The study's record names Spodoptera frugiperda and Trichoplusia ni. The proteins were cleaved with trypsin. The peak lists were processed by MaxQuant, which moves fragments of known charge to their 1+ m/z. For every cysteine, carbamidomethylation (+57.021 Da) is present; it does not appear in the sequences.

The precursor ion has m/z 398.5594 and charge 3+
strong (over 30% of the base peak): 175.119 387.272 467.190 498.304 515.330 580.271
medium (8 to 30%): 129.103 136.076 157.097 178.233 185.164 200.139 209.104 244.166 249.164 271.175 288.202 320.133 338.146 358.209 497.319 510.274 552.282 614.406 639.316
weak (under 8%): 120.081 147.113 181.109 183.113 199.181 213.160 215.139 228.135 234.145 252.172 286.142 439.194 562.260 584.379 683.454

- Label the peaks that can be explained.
  175.12 y1 +R
288.20 y2 +L
387.27 y3 +V
515.33 y4 +Q
614.41 y5 +V
209.10 b2 +HA
338.15 b3 +E
467.19 b4 +E
580.27 b5 +L
510.27 b9²⁺
271.18 y2-NH3
497.32 y4-H2O
498.30 y4-NH3
320.13 b3-H2O
562.26 b5-H2O
181.11 a2
439.19 a4
552.28 a5
185.16 int. LV-CO
200.14 int. VQ-CO
213.16 int. LV
228.14 int. VQ

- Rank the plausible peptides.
    HAEELVQVLR, probability 99%